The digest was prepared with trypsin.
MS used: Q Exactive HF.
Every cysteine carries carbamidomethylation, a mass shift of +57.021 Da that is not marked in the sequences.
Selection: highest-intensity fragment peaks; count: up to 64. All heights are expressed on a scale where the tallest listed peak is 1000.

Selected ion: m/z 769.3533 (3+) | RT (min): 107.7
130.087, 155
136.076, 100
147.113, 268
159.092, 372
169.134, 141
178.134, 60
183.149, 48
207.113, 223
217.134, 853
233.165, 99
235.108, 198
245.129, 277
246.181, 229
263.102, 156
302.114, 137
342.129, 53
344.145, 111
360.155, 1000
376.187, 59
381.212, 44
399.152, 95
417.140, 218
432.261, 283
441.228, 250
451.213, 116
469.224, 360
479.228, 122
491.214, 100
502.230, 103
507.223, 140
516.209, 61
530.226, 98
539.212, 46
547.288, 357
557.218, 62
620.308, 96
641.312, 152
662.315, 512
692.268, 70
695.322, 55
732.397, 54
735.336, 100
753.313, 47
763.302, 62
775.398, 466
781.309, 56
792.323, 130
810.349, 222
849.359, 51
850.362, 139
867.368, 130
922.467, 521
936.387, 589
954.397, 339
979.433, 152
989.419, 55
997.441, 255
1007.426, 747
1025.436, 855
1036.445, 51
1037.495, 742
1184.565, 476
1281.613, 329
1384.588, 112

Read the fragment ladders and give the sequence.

The uncharged mass of the precursor at m/z 769.3533 (3+) is 2305.038 Da.

y ladder from the C-terminus, baseline water + proton = 19.018:
y1 147.113: +128.095 = K
y2 246.181: +99.068 = V
y3 432.261: +186.080 = W
y4 547.288: +115.027 = D
y5 662.315: +115.027 = D
y6 775.398: +113.083 = L/I
y7 922.467: +147.069 = F
y8 1037.495: +115.028 = D
y9 1184.565: +147.070 = F
y10 1281.613: +97.048 = P
Last y ion to MH+: 1024.43 = a stretch that the mass alone does not identify

b ions in order from the N-terminus, measured from a proton (1.007):
b2 245.129: +244.122 = a gap, perhaps F + P, or L/I + M
b4 469.224: +224.095 = a gap, perhaps H + S
b6 695.322: +226.098 = a gap, perhaps E + P
b7 810.349: +115.027 = D
b8 867.368: +57.019 = G
b9 954.397: +87.029 = S
b10 1025.436: +71.039 = A
b? 1384.588: +359.152 = a stretch that the mass alone does not identify

Putting the steps together: [244.122 Da][224.095 Da][226.098 Da]DGSAPFDFLDDWVK. This is not a full sequence. Each L may be isoleucine.

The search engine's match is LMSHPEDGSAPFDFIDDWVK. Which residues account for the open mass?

244.122 = LM (calculated 244.125)
224.095 = SH (calculated 224.091)
226.098 = PE (calculated 226.095)
The peptide's calculated mass is 2305.036 Da.

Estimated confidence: confident
Annotated peaks:
130.087: y1-NH3
147.113: y1
159.092: W immonium
235.108: internal FD-CO
245.129: b2
246.181: y2
263.102: internal FD
302.114: internal DW
342.129: internal PED
344.145: internal IDD
360.155: internal PFD
376.187: internal DFI
399.152: internal PEDG
417.140: internal DDW
432.261: y3
441.228: a4
451.213: b4-H2O
469.224: b4
491.214: internal DFID
507.223: internal PFDF
516.209: internal DDWV
530.226: internal IDDW
547.288: y4
557.218: internal PEDGSA
620.308: internal PFDFI
641.312: y10 2+
662.315: y5
695.322: b6
735.336: internal PFDFID
775.398: y6
810.349: b7
849.359: b8-H2O
867.368: b8
922.467: y7
936.387: b9-H2O
954.397: b9
979.433: y17-NH3 2+
997.441: a10
1007.426: b10-H2O
1025.436: b10
1037.495: y8
1184.565: y9
1281.613: y10
1384.588: b13